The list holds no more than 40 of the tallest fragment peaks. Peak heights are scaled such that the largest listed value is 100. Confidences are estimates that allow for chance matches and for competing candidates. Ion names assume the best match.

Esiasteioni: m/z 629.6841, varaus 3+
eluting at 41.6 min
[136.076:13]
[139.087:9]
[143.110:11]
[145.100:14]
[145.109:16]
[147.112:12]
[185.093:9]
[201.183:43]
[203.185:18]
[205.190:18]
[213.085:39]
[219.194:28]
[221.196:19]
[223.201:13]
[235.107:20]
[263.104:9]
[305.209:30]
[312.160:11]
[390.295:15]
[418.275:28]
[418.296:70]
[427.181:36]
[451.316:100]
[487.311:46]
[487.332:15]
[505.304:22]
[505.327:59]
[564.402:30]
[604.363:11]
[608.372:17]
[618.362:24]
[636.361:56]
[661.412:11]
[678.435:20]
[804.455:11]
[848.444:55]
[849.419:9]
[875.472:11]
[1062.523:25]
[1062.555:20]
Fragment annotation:
185.093	internal PD-28
213.085	internal PD
305.209	cleaved tag
390.295	a1
418.296	b1
427.181	internal PDVD
451.316	y1
487.311	b2-18
505.327	b2
564.402	y2
608.372	a3
618.362	b3-18
636.361	b3
661.412	y3-17
678.435	y3
848.444	b5
1062.555	b7
Proposed sequence: [iTRAQ8plex]-ISMPDVDFNLK[iTRAQ8plex]
Certainty: 0.99
Close rivals: -
PTMs: an iTRAQ 8-plex tag on the N-terminus and an iTRAQ 8-plex tag on K11 | Chemical formula: C71[13C]14H139N19[15N]2O24S | Monoisotopic mass: 1886.0433 Da | Error: -6.8 ppm | Cleavages seen: 8 of 10 | Protein match: AHNAK nucleoprotein (AHNAK, A0ABI8ARF9)

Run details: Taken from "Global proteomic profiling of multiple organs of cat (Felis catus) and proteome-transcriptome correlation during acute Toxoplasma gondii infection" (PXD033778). Material from Felis catus was analysed. The sample: time: 7 days post-infection. Proteolysis: trypsin. Spectra were acquired on TripleTOF 5600.